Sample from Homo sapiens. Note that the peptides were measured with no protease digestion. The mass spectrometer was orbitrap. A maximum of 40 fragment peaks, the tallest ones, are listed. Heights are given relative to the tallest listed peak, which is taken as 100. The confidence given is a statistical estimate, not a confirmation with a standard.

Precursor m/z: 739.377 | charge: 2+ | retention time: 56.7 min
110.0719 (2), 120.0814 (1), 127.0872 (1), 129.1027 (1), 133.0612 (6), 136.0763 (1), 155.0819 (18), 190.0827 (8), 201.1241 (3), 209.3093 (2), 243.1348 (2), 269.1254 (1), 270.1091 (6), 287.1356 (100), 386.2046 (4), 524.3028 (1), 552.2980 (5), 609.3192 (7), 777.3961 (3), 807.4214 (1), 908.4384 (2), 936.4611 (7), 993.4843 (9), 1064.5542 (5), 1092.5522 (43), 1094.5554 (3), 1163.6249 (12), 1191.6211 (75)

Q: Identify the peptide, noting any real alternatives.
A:
#1 IAVMHGPTEGVVPGN: confident, 99%

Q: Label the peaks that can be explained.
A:
287.1356	y3
1191.6211	b12
1092.5522	b11
155.0819	int GP
1163.6249	a12
993.4843	b10
190.0827	y2
936.4611	b9
609.3192	b6
270.1091	y3-17
133.0612	y1
1064.5542	a11
552.2980	b5
386.2046	y4
110.0719	immonium H
524.3028	a5
127.0872	int GP-28
269.1254	y3-18
807.4214	b8

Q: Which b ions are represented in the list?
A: b5, b6, b8, b9, b10, b11 and b12.

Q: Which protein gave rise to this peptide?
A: EH domain-containing protein 1 (EHD1, Q9H4M9), residues 98 to 112.